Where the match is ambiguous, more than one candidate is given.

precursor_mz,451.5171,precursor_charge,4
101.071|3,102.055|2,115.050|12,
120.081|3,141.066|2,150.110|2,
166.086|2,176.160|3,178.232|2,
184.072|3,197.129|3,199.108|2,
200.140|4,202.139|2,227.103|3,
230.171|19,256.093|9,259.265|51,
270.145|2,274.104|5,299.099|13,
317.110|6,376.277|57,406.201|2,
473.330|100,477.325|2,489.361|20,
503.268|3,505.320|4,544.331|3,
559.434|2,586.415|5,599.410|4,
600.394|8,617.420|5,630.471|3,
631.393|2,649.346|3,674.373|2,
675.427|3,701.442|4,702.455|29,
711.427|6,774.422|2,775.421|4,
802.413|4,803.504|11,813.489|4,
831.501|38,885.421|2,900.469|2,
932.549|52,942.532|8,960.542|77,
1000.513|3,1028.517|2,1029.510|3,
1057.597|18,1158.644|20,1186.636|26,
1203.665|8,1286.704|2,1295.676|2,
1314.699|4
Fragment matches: imm. Q 101.071; imm. E 102.055; internal EP-CO 199.108; internal EP 227.103; whole tag 230.171; y1 376.277; y2 489.361; a1 559.434; y3-H2O 599.410; y3-NH3 600.394; y3 617.420; b2 702.455; a3 803.504; b3-H2O 813.489; b3 831.501; a4 932.549; b4-H2O 942.532; b4 960.542; b5 1057.597; a6 1158.644; b6 1186.636; a7 1286.704; b7 1314.699
Peptide call: (+229.16)-K(+229.16)DEEPEQIK(+229.16)
Match confidence: confident
Modified residues: a TMT 6/10/11-plex tag on the N-terminus, a TMT 6/10/11-plex tag on K1 and a TMT 6/10/11-plex tag on K9
Molecular formula: C71[13C]12H138N15[15N]3O25
Mass error: -0.1 ppm
Matched intensity: 58%
Backbone bonds with an ion: 7 of 8
Protein match: NADH dehydrogenase-like protein YumB (yumB, O05267)
Location: 248-256
Species: Bacillus subtilis
Measured neutral mass: 1802.039 Da

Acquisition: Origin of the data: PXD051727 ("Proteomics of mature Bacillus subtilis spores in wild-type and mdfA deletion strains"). Derived from Bacillus subtilis PY79. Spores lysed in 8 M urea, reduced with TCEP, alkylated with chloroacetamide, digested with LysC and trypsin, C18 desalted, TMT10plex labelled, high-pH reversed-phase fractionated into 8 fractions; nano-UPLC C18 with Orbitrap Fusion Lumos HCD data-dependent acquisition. Experimental condition: strain: PY79; material: mature spores; extract: high pH reversed-phase peptide fraction; fraction: 1. Digest: trypsin.